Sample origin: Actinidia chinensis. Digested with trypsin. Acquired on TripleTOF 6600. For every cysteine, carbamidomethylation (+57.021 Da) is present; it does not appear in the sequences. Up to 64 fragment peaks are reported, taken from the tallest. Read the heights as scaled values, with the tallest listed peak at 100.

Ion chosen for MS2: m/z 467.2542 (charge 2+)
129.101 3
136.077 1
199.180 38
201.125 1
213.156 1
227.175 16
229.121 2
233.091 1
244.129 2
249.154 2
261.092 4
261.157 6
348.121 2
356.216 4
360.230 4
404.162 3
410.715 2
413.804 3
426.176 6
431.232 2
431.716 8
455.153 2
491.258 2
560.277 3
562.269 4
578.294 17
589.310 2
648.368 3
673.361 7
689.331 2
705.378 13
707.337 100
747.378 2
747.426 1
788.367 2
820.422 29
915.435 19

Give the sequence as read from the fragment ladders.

Precursor record: m/z 467.2542 | charge 2+ | neutral mass 932.494 Da.

y ions, from the C-terminus, starting at water plus a proton (19.018):
y2 261.157: +242.139 = possibly E + L/I, or K + N
y3 360.230: +99.073 = V
y4 491.258: +131.028 = M
y5 578.294: +87.036 = S
y6 707.337: +129.043 = E
y7 820.422: +113.085 = L/I
MH+ exceeds the last y ion by 113.08, corresponding to L/I

Here is the b series, read from the N-terminus and starting from a proton (1.007):
b2 227.175: +226.168 = tentatively L/I + L/I
b3 356.216: +129.041 = E
b ion 673.361: +317.145 = a gap of unknown composition
Gap between the last b ion and the whole peptide (MH+, less water): 242.13 = possibly E + L/I, or K + N

So far the sequence reads LLESMV<gap 242.139>, with masses in place of the unread parts. Each L may be isoleucine.

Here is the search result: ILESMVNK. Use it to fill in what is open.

NK accounts for the 242.139 gap (calc. 242.138).
Its calculated mass is 932.500 Da, and the precursor gives 932.494.

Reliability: 90%
Assignments: y2 = 261.157 | y3 = 360.230 | y4 = 491.258 | y5 = 578.294 | y6 = 707.337 | y7 = 820.422 | y7^2+ = 410.715 | b2 = 227.175 | b3 = 356.216 | b6 = 673.361 | y1-18 = 129.101 | y2-17 = 244.129 | y5-18 = 560.277 | y6-18 = 689.331 | a2 = 199.180 | int. ESM = 348.121